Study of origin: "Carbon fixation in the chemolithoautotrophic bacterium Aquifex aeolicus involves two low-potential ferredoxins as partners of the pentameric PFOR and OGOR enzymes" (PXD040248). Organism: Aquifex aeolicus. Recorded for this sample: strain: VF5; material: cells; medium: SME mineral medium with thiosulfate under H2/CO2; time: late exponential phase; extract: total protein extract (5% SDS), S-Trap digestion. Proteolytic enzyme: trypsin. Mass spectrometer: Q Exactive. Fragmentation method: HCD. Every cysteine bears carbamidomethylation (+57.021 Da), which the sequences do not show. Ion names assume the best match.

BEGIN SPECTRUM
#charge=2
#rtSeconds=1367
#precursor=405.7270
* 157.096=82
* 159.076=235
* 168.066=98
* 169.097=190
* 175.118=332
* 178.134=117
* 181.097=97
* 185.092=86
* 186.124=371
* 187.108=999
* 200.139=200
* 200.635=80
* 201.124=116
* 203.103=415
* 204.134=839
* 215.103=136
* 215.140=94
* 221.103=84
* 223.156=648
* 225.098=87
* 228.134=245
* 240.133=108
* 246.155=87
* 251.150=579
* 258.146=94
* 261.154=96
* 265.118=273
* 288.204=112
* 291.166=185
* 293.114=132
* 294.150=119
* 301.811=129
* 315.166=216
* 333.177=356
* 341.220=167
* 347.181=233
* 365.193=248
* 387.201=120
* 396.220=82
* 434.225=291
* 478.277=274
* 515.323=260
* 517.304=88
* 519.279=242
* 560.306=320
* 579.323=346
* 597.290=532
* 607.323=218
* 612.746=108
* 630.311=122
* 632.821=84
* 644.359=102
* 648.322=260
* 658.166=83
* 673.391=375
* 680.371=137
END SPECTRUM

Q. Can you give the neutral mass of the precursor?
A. Mass (neutral) 809.439 Da, computed as (m/z − 1.00728) × 2.

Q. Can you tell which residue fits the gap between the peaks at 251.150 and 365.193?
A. Peak-to-peak difference 114.043; matches asparagine (N), residue mass 114.043.

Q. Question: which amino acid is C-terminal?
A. That is lysine (K).

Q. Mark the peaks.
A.
ion	m/z
y2-NH3	187.108
y2	204.134
a2	223.156
b2	251.150
y6	673.391
y2-H2O	186.124
y3	333.177
a5	579.323
y5	560.306
b4	478.277
b3	365.193
internal LN	228.134
b3-H2O	347.181
b5	607.323
y3-H2O	315.166
internal LN-CO	200.139
internal LNL	341.220

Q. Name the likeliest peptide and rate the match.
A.
1. HLNLEGK - secure